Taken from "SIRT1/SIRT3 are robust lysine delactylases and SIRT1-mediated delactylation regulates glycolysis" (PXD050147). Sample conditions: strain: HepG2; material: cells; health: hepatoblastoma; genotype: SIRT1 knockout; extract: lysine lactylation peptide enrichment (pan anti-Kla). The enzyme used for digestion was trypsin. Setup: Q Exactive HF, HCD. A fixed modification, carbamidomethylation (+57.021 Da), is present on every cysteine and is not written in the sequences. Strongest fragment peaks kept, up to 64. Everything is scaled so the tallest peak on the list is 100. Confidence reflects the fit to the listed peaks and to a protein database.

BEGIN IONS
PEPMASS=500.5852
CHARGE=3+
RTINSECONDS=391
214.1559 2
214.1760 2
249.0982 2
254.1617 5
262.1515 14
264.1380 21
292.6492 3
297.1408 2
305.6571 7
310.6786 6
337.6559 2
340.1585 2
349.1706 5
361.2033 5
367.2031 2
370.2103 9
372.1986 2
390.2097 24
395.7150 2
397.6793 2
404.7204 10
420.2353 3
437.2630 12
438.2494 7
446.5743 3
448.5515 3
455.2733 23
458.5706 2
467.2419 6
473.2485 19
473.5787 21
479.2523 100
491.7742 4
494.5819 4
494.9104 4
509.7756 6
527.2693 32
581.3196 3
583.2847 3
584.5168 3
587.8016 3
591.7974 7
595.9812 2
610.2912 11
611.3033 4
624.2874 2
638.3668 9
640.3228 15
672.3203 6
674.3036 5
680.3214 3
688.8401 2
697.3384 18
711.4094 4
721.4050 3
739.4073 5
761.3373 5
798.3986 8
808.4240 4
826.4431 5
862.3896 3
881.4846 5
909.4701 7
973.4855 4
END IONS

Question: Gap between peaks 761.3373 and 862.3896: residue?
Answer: Subtraction gives 101.0523, which matches the residue mass of threonine (T) (101.0477).

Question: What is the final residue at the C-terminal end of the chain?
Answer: Arginine [R].

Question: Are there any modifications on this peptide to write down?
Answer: Yes, it carries lactylation on K5 and oxidation on M8.

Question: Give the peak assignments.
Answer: 254.1617 b2, 262.1515 y2, 264.1380 y4^2+, 305.6571 y5-CH4SO^2+, 310.6786 b5-H2O^2+, 337.6559 y5^2+, 361.2033 b6-H2O^2+, 370.2103 b6^2+, 372.1986 y3-H2O, 390.2097 y3, 404.7204 b7-H2O^2+, 420.2353 b4-H2O, 438.2494 b4, 448.5515 y11^3+, 479.2523 parent-CH4SO^3+, 494.5819 parent-H2O^3+, 494.9104 parent-NH3^3+, 527.2693 y4, 638.3668 b5, 640.3228 y11-CH4SO^2+, 672.3203 y11^2+, 674.3036 y5, 697.3384 y6-CH4SO, 721.4050 b6-H2O, 739.4073 b6, 761.3373 y6, 808.4240 b7-H2O, 826.4431 b7, 862.3896 y7, 973.4855 b8

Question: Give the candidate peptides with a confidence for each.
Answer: {"RPPSK[Lactyl]TSM[Oxidation]HQSR": "90%"}